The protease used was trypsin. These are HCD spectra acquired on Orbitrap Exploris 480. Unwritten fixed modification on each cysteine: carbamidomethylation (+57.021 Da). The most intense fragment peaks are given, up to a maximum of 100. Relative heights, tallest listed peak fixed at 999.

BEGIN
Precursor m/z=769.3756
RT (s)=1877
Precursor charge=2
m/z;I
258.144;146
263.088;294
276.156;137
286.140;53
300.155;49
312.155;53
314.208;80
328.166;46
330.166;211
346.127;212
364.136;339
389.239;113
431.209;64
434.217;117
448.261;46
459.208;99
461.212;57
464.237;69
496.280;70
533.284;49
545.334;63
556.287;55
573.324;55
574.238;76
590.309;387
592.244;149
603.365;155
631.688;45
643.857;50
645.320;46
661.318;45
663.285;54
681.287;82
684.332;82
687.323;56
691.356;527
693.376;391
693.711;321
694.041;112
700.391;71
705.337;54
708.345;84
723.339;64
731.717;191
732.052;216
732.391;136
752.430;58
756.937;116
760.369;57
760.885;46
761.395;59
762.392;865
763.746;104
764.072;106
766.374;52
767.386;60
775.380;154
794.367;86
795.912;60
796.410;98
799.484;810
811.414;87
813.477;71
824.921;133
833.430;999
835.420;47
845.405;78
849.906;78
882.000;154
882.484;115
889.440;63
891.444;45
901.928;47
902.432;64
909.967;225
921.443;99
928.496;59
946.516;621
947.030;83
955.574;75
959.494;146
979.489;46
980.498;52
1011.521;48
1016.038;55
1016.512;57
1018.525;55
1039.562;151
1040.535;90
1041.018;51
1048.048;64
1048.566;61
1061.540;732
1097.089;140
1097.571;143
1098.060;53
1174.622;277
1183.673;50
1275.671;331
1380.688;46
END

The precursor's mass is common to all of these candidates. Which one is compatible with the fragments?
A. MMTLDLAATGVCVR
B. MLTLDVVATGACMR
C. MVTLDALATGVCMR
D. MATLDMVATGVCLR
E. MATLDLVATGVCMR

Result: A, MMTLDLAATGVCVR. Totals of matched b and y ions: 14 for A, 0 for B, 2 for C, 1 for D and 3 for E.

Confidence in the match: strong, 90%
Identified fragments: 258.144 (int(TGV)) | 263.088 (b2) | 300.155 (int(DLA)) | 312.155 (int(TLD-H2O)) | 330.166 (int(TLD)) | 346.127 (b3-H2O) | 364.136 (b3) | 434.217 (y3) | 459.208 (b4-H2O) | 533.284 (y4) | 574.238 (b5-H2O) | 590.309 (y5) | 592.244 (b5) | 687.323 (b6-H2O) | 691.356 (y6) | 705.337 (b6) | 760.369 (precursor-H2O 2+) | 762.392 (y7) | 833.430 (y8) | 928.496 (y9-H2O) | 946.516 (y9) | 1061.540 (y10) | 1174.622 (y11) | 1275.671 (y12)
Probably co-isolated: LDGEEHLILREEDVLGVIEK, 3+, precursor 769.41. Ions: 276.156 (y2) | 286.140 (b3) | 389.239 (y3) | 681.287 (b6) | 794.367 (b7)